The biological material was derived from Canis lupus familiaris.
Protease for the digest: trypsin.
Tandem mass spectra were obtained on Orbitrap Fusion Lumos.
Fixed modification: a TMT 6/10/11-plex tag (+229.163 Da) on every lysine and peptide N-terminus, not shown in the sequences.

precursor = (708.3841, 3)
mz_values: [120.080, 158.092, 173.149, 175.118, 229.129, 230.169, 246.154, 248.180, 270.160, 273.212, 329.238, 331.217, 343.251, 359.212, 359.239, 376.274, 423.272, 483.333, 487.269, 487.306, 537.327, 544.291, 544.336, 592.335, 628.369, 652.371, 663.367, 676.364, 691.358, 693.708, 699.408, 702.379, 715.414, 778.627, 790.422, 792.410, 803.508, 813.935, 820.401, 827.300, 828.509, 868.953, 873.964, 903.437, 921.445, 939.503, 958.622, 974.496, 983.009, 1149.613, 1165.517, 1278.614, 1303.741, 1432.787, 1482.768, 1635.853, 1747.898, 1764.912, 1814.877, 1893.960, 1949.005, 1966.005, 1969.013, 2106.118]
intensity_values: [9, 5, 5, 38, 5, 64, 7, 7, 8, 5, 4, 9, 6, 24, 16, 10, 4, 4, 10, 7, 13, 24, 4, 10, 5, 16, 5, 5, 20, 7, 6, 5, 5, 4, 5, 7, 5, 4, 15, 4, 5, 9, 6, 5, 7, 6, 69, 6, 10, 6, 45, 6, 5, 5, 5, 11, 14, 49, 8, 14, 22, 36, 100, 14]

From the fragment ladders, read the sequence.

Charge 3+ and m/z 708.3841 put the neutral mass of the precursor at 2122.130 Da.

y series, reading in from the C-terminus, initial value water plus a proton (19.018):
y1 175.118: +156.100 = R
y2 246.154: +71.036 = A
y3 359.239: +113.085 = L/I
y? 958.622: +599.383 = a gap that this step does not resolve
y? 1303.741: +345.119 = a gap that this step does not resolve
y? 1432.787: +129.046 = E
From the last y ion to the intact peptide (MH+): 690.35 = a gap that this step does not resolve

b-ion series, N-terminus onward, starting at 1.007 (a proton):
b1 359.212: +358.205 = E with the terminal +229.16
b2 487.269: +128.057 = Q
b3 544.291: +57.022 = G
b4 691.358: +147.067 = F
b5 820.401: +129.043 = E
b6 921.445: +101.044 = T
b8 1165.517: +244.072 = a gap that could be D + E, or M(+15.99) + P
b10 1635.853: +470.336 = a gap that could be K(+229.16) + L/I
b11 1764.912: +129.059 = E
Gap between the last b ion and the whole peptide (MH+, less water): 340.22 = a gap that this step does not resolve

So far the sequence reads EQGFET[gap 244.072][gap 470.336]ELAR, with masses in place of the unread parts. L = Leu or Ile.

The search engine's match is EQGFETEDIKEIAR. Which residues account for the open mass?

- ED: calculated 244.070, observed 244.072
- IK[+229.1629]: calculated 470.342, observed 470.336
Calculated mass 2122.131 Da; observed 2122.130 Da.

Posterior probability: 99%
Labelled peaks: y6 at 958.622, whole tag at 230.169, b11 at 1764.912, b8 at 1165.517, y1 at 175.118, b3 at 544.291, b1 at 359.212, b13 at 1949.005, b4 at 691.358, y3 at 359.239, y9^2 at 652.371, b5 at 820.401, y7^2 at 537.327, b10 at 1635.853, b2 at 487.269, a1 at 331.217, Imm-F at 120.080, a5 at 792.410, b6 at 921.445, int KE at 487.306, y2 at 246.154, b12^2 at 939.503, y5-NH3 at 828.509, b6-H2O at 903.437, y10 at 1432.787, int EDIK at 715.414, y9 at 1303.741, a4 at 663.367, y2-NH3 at 229.129, p-H2O^3 at 702.379, y1-NH3 at 158.092, y11^2 at 790.422, y5^2 at 423.272